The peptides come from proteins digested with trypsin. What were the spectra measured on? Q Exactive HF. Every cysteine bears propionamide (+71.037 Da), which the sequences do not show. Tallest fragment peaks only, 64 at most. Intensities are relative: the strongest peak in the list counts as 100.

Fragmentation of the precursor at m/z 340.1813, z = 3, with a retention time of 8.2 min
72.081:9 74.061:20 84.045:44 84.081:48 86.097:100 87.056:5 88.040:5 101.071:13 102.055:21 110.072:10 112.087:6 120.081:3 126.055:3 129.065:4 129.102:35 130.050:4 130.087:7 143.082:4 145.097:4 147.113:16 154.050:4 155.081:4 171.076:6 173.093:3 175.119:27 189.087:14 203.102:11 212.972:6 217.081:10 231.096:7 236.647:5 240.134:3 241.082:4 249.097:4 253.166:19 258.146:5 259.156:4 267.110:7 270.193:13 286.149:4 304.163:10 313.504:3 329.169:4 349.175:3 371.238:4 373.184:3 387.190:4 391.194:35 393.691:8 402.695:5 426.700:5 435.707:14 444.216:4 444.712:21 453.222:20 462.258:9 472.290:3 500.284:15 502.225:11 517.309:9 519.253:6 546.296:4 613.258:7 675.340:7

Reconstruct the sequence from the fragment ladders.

The precursor, m/z 340.1813 with charge state 3+, has neutral mass 1017.522 Da.

Reading from the C-terminal end, the y series starts at water plus a proton (19.018):
y1 175.119: +156.101 = R
y2 304.163: +129.044 = E
y3 391.194: +87.031 = S
y4 519.253: +128.059 = Q
End of the y ladder to MH+: 499.28 = a stretch of undetermined residues

From the N-terminus, the b series, with one proton (1.007) as its origin:
b2 270.193: +269.186 = a gap that fits L/I + R (order open)
b3 371.238: +101.045 = T
b4 500.284: +129.046 = E

Result: [269.186]TEQSER, incomplete where a mass is shown.

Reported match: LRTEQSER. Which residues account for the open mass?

LR accounts for the 269.186 gap (calc. 269.185).
Its calculated mass is 1017.520 Da, and the precursor gives 1017.522.

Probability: 0.99
Ions assigned: T immonium = 74.061, E-H2O immonium = 84.045, L/I immonium = 86.097, Q immonium = 101.071, E immonium = 102.055, R-NH3 immonium = 112.087, y1 = 175.119, internal SE-CO = 189.087, internal TE-CO = 203.102, internal SE = 217.081, internal TE = 231.096, b2-NH3 = 253.166, b2 = 270.193, y2-H2O = 286.149, y2 = 304.163, b3 = 371.238, y3-H2O = 373.184, y3 = 391.194, y7-H2O^2 = 444.216, y7-NH3^2 = 444.712, y7^2 = 453.222, a4 = 472.290, b4 = 500.284, y4-NH3 = 502.225, y4 = 519.253